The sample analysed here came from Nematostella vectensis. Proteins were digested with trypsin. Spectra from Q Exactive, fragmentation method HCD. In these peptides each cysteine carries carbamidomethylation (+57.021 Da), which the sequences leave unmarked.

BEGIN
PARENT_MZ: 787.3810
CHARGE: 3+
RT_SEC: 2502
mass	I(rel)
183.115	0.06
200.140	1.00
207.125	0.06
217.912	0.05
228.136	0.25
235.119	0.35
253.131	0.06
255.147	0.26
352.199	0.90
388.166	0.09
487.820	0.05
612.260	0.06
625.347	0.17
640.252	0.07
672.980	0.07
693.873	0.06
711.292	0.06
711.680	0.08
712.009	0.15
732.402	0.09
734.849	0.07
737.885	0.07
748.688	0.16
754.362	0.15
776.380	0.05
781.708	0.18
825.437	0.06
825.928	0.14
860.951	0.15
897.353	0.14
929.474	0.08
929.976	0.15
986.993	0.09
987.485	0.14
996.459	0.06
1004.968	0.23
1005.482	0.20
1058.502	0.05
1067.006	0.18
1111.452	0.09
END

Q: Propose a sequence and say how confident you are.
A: NICDHAADVDCDRKPLKPHV
Chance of being right: 99%

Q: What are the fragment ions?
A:
m/z 200.140: a2
m/z 207.125: internal PH-CO
m/z 228.136: b2
m/z 235.119: internal PH
m/z 255.147: y2
m/z 352.199: y3
m/z 388.166: b3
m/z 487.820: y8++
m/z 612.260: a5
m/z 625.347: y10++
m/z 640.252: b5
m/z 711.292: b6
m/z 732.402: y12++
m/z 781.708: p-NH3+++
m/z 825.437: y14++
m/z 860.951: y15++
m/z 897.353: b8
m/z 929.474: y16++
m/z 929.976: y16++ M+1
m/z 986.993: y17++
m/z 996.459: b17-NH3++
m/z 1004.968: b17++
m/z 1058.502: y18-NH3++
m/z 1067.006: y18++
m/z 1111.452: b10

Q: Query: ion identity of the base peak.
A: Ion: a2. m/z: 200.140. Corresponds to the first 2 residues (NI), charge 1+, minus CO.